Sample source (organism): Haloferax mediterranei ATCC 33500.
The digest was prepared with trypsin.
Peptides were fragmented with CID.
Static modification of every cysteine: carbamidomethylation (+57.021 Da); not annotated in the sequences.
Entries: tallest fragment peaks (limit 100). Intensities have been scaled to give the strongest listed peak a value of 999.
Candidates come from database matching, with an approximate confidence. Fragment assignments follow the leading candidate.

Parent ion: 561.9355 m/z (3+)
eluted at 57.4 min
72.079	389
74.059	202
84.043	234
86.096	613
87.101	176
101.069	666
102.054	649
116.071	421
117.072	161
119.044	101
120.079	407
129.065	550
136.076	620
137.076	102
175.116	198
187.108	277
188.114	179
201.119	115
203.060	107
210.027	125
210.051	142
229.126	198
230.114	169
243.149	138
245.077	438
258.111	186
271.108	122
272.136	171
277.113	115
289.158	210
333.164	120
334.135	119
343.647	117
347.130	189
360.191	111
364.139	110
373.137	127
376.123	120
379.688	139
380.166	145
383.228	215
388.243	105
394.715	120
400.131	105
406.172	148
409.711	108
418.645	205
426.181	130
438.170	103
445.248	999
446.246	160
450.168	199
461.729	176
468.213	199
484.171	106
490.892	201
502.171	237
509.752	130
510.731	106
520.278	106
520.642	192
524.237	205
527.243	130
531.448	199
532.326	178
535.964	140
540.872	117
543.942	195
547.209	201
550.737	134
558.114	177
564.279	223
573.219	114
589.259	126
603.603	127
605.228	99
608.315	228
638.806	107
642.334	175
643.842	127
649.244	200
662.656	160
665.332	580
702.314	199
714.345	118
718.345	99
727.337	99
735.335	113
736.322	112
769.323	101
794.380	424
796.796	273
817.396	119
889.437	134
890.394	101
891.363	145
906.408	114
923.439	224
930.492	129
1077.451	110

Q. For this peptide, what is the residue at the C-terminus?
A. Arginine (R)

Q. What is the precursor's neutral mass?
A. 1682.785 Da, where the mass equals 3 times (m/z − 1.00728).

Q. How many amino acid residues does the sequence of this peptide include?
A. Residue count: 15.

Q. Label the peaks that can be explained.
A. Imm-V at 72.079; Imm-E-H2O at 84.043; Imm-L/I at 86.096; Imm-E at 102.054; Imm-F at 120.079; b2 at 129.065; Imm-Y at 136.076; y1 at 175.116; a3 at 230.114; b3 at 258.111; y2-NH3 at 272.136; y2 at 289.158; b4 at 373.137; y4 at 445.248; y8++ at 461.729; b5-H2O at 484.171; b5 at 502.171; y9-NH3++ at 509.752; y5 at 608.315; b6 at 649.244; y6 at 665.332; y7 at 794.380; b8 at 890.394

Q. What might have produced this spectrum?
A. GAEDEFLQEGYGVNR, 90%

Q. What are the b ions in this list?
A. b2, b3, b4, b5, b6 and b8.